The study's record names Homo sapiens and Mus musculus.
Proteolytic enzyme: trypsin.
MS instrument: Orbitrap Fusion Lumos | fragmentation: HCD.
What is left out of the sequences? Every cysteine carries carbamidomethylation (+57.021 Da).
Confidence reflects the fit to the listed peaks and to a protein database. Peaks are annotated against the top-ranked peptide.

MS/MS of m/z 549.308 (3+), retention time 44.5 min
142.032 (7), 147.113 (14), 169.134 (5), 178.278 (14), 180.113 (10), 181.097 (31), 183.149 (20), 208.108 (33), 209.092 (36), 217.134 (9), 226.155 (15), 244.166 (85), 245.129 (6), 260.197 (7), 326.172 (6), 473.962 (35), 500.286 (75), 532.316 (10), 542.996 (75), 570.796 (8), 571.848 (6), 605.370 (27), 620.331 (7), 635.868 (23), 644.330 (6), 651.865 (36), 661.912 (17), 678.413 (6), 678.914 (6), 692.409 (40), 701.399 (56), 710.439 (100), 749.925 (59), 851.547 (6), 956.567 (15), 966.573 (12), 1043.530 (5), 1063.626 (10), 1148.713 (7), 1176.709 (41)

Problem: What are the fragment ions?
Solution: 147.113 is y1, 217.134 is a2, 244.166 is y4^2+, 245.129 is b2, 260.197 is y2, 500.286 is y13^3+, 571.848 is y10^2+, 644.330 is b11^2+, 651.865 is y11^2+, 701.399 is y12^2+, 749.925 is y13^2+

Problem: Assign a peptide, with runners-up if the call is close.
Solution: FPVCIREAVSQVLK - secure